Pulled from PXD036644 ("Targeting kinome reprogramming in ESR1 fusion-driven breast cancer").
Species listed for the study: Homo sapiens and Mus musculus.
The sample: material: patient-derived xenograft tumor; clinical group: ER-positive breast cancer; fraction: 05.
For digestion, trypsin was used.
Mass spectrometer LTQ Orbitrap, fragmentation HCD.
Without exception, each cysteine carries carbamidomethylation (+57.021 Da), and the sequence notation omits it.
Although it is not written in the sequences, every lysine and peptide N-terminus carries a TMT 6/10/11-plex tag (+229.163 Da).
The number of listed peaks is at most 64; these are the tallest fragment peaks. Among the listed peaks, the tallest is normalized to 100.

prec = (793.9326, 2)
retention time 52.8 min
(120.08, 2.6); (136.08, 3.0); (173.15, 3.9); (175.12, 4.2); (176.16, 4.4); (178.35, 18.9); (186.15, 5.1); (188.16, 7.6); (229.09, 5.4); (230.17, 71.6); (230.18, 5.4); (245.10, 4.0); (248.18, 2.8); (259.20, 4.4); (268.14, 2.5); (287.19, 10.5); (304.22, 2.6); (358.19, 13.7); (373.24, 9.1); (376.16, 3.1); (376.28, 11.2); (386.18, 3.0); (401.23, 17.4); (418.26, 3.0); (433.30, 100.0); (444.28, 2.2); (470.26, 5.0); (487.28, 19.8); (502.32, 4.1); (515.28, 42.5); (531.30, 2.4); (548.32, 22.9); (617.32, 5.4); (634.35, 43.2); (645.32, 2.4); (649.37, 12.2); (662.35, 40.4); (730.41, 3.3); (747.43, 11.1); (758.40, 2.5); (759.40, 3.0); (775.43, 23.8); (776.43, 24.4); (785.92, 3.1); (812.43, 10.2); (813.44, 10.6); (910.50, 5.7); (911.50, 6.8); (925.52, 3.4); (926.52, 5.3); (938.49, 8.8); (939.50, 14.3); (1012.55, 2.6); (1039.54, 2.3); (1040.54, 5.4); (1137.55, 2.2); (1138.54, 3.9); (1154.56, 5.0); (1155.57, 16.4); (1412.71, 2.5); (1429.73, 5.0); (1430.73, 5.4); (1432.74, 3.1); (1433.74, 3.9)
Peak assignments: 376.28: y1 +K; 433.30: y2 +G; 548.32: y3 +N(+0.98); 649.37: y4 +T; 812.43: y5 +Y; 925.52: y6 +L; 287.19: b1 +G; 401.23: b2 +N; 515.28: b3 +N; 662.35: b4 +F; 775.43: b5 +L; 938.49: b6 +Y; 1039.54: b7 +T; 1154.56: b8 +N(+0.98); 531.30: y3-NH3; 645.32: b4-NH3; 758.40: b5-NH3; 259.20: a1; 373.24: a2; 487.28: a3; 634.35: a4; 747.43: a5; 910.50: a6; 229.09: internal-NN; 376.16: internal-NNF; 120.08: F immonium; 136.08: Y immonium; 230.17: cleaved tag; 813.44: y5 13C
Likeliest peptide: GNNFLYTN(+0.98)GK
Confidence in the match: confident
Could also be: n/a
PTMs: deamidation on N8
Elemental formula: C66[13C]8H113N15[15N]2O21
Source protein: WD repeat-containing protein 1 (WDR1, O75083)
Residues: 29-38
Taxon: Homo sapiens
Observed mass: 1585.851 Da
Order not shown by the fragments: none